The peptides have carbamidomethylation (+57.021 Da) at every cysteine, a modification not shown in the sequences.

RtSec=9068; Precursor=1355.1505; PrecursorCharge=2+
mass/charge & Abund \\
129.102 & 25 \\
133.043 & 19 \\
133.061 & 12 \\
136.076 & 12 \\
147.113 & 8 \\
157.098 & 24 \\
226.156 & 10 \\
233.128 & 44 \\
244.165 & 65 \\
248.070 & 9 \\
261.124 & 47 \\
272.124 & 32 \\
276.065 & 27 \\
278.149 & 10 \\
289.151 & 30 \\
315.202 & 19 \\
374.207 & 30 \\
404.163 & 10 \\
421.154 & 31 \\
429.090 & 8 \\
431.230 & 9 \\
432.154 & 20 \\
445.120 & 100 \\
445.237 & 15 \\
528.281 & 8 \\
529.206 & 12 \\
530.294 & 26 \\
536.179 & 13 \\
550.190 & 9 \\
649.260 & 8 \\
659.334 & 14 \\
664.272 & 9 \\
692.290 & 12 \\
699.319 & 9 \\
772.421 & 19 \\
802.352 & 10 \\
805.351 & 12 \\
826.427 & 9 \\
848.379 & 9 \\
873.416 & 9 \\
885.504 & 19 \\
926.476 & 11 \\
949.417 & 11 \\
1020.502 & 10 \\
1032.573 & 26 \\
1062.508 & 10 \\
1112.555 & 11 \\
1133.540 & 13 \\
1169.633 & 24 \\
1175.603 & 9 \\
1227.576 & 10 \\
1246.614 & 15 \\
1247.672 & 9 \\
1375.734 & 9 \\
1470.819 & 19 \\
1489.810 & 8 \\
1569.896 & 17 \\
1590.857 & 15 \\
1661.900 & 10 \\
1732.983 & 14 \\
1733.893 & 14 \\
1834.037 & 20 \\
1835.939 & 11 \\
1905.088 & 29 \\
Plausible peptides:
* GVDCPYLATYVDWHFLLESQAPK	confident
Modifications: only the fixed ones; Molecular formula: C126H181N29O36S; Theoretical neutral mass: 2708.2945 Da; Mass error: -3.0 ppm; Share of listed intensity explained: 40%; Bonds covered: 14 of 22; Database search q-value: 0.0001; From protein: Amine oxidase [copper-containing] 3 (AOC3, Q16853); Taxon: Homo sapiens; Precursor neutral mass: 2708.286 Da; Residues the ladder does not order: G1-V2, Y6-L7, A8-W13, S19-Q20
Explained peaks: 129.102 = a2; 133.043 = immonium C(cam); 136.076 = immonium Y; 147.113 = y1; 157.098 = b2; 226.156 = y2-H2O; 244.165 = y2; 272.124 = b3; 315.202 = y3; 374.207 = internal-PYL; 421.154 = internal-CPY; 432.154 = b4; 529.206 = b5; 530.294 = y5; 536.179 = internal-DCPY; 659.334 = y6; 772.421 = y7; 805.351 = b7; 885.504 = y8; 1032.573 = y9; 1169.633 = y10

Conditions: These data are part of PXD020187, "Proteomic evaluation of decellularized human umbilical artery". Organism of origin: Homo sapiens. Tissue solubilised in urea/thiourea/CHAPS buffer, filter-aided reduction, alkylation and trypsin digestion; nanoLC C18 (50 cm) 240 min gradient on Orbitrap Elite, positive ESI, top-10 HCD, label-free. Proteolysis: trypsin. Note that fragmentation was by HCD.